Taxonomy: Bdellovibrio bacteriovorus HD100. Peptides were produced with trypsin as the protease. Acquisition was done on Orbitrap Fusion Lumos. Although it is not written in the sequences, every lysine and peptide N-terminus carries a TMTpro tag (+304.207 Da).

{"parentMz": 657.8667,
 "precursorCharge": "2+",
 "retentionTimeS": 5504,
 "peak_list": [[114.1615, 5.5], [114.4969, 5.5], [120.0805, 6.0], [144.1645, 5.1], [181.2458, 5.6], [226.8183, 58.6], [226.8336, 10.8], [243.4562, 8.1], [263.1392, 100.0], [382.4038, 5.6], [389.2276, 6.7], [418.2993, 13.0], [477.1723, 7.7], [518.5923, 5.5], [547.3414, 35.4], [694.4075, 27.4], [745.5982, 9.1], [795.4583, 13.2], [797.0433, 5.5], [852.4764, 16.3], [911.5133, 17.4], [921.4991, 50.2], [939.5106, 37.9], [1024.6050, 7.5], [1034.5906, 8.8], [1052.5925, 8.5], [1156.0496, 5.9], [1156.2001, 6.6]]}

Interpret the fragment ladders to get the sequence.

The precursor at m/z 657.8667 with charge 2+ has a neutral mass of 1313.719 Da.

b ions: N-terminus first, starting mass one proton (1.007):
b1 418.2993: +417.2920 = L/I with the terminal +304.21
b2 547.3414: +129.0421 = E
b3 694.4075: +147.0661 = F
b4 795.4583: +101.0508 = T
b5 852.4764: +57.0181 = G
b6 939.5106: +87.0342 = S
b7 1052.5925: +113.0819 = L/I
Remainder from the last b ion to MH+ minus water: 244.12 = a mass that would fit F + P, or L/I + M

Reading, N- to C-terminus: LEFTGSL<244.12> (unresolved stretches are given as masses). Any L could be I.

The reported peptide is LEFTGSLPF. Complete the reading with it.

244.12 Da is PF, whose residues add up to 244.121.
The whole peptide comes to 1313.719 Da, against 1313.719 measured.

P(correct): 99%
Matched peaks:
y_2: 263.14
b_1: 418.30
b_2: 547.34
b_3: 694.41
b_4: 795.46
b_5: 852.48
b_6: 939.51
b_7: 1052.59
b_6-H2O: 921.50
b_7-H2O: 1034.59
a_6: 911.51
a_7: 1024.61
immonium F: 120.08